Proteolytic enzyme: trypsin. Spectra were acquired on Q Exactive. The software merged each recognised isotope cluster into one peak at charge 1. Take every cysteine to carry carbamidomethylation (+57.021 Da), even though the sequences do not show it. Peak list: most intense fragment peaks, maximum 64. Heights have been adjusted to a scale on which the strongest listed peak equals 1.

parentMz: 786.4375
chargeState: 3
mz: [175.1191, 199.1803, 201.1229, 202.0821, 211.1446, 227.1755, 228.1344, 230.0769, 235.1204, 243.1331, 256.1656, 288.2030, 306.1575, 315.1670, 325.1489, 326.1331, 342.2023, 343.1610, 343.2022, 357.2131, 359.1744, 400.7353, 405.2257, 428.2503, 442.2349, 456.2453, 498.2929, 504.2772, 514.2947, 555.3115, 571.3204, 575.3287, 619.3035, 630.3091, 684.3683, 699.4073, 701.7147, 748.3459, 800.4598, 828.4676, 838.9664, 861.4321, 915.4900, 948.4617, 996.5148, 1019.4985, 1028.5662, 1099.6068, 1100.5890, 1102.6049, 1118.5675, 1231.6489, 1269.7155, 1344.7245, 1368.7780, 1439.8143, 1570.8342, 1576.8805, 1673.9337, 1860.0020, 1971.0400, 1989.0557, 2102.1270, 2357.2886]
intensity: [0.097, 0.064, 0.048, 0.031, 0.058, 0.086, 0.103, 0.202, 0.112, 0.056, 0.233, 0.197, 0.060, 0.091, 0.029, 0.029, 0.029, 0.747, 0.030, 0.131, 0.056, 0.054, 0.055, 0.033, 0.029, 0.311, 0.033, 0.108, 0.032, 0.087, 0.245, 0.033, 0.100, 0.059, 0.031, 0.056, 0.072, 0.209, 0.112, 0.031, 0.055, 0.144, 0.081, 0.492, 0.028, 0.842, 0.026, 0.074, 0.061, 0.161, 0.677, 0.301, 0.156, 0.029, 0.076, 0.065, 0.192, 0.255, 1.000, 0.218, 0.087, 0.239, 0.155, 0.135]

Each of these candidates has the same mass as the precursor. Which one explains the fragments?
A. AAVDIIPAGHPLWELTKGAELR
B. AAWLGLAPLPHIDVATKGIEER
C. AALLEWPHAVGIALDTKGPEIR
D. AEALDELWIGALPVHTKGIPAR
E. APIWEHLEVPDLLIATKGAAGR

Answer: C (AALLEWPHAVGIALDTKGPEIR). The matched b and y ions number 2 for A, 2 for B, 21 for C, 2 for D and 1 for E.

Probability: 0.99
Fragment ions: 175.12 [y1], 288.20 [y2], 514.29 [y4], 571.32 [y5], 699.41 [y6], 800.46 [y7], 400.74 [y7^2], 915.49 [y8], 1028.57 [y9], 1099.61 [y10], 1269.72 [y12], 1368.78 [y13], 1439.81 [y14], 1576.88 [y15], 1673.93 [y16], 1860.00 [y17], 1989.06 [y18], 2102.13 [y19], 256.17 [b3], 498.29 [b5], 684.37 [b6], 828.47 [y16-H2O^2], 1971.04 [y18-H2O], 2357.29 [parent], 228.13 [internal-AVG], 306.16 [internal-PHA], 405.23 [internal-PHAV], 575.33 [internal-PHAVGI]